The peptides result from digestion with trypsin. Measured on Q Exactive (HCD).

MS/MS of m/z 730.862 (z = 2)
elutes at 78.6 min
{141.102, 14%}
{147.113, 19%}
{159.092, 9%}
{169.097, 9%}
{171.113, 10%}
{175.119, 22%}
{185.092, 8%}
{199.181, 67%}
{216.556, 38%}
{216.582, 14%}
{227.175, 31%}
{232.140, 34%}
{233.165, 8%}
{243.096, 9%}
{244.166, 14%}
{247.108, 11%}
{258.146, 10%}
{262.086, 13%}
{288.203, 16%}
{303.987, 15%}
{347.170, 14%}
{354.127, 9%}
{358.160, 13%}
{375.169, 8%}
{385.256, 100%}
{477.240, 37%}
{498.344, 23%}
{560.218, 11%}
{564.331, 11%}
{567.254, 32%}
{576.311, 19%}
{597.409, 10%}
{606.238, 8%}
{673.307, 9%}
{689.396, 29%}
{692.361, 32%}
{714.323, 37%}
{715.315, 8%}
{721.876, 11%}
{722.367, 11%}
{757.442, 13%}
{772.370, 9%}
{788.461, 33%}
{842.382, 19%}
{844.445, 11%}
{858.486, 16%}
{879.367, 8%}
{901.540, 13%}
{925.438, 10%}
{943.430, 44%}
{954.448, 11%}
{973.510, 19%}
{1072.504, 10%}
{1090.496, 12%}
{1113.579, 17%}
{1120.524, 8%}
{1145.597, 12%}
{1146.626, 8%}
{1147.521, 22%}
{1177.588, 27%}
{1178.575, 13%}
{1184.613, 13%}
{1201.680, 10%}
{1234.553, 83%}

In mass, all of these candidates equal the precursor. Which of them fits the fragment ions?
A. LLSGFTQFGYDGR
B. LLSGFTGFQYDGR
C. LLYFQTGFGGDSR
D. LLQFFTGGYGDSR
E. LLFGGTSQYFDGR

Option A.

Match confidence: 99%
What each peak is:
m/z 175.119: y1
m/z 199.181: a2
m/z 227.175: b2
m/z 232.140: y2
m/z 258.146: LSG internal
m/z 347.170: y3
m/z 567.254: y5
m/z 714.323: y6
m/z 842.382: y7
m/z 943.430: y8
m/z 1090.496: y9
m/z 1147.521: y10
m/z 1234.553: y11